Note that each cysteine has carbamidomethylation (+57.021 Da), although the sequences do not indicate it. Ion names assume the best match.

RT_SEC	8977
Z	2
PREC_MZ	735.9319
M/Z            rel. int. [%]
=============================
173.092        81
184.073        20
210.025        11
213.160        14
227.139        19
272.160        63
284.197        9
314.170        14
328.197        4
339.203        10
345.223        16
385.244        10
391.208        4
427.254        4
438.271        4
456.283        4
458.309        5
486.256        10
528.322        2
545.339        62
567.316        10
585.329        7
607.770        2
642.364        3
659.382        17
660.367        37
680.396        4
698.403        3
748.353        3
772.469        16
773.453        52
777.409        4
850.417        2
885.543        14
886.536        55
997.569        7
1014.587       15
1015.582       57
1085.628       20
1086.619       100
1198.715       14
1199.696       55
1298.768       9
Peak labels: y3+ +GLR (345.223), y4+ +L (458.309), y5+ +S (545.339), y6+ +N(deam) (660.367), y7+ +L (773.453), y8+ +L (886.536), y9+ +E (1015.582), y10+ +A (1086.619), y11+ +L (1199.696), y12+ +V (1298.768), b2+ +TA (173.092), b3+ +V (272.160), b4+ +L (385.244), b5+ +A (456.283), b6+ +E (585.329), b7+ +L (698.403), y3-NH3+ (328.197), y6-H2O+ (642.364), y9-H2O+ (997.569), b5-H2O+ (438.271), b6-H2O+ (567.316), b7-H2O+ (680.396), int VL (213.160), int AVL (284.197), int LAE (314.170), int LAEL (427.254)
Peptide matches:
#1 TAVLAELLN(deam)SLGLR [firm]
Mods: deamidation on N9
Precursor mass error: +2.7 ppm
Matched intensity: 79%
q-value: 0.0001
From protein: Angiotensinogen (ANGT, B5X4A7)
Location: 82-95
Taxon: Salmo salar
Measured neutral mass: 1469.849 Da

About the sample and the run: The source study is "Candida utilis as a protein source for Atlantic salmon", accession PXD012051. Biological source: Salmo salar. Conditions of this sample: material: blood plasma. The proteins were cleaved with trypsin. MS/MS acquired on Q Exactive.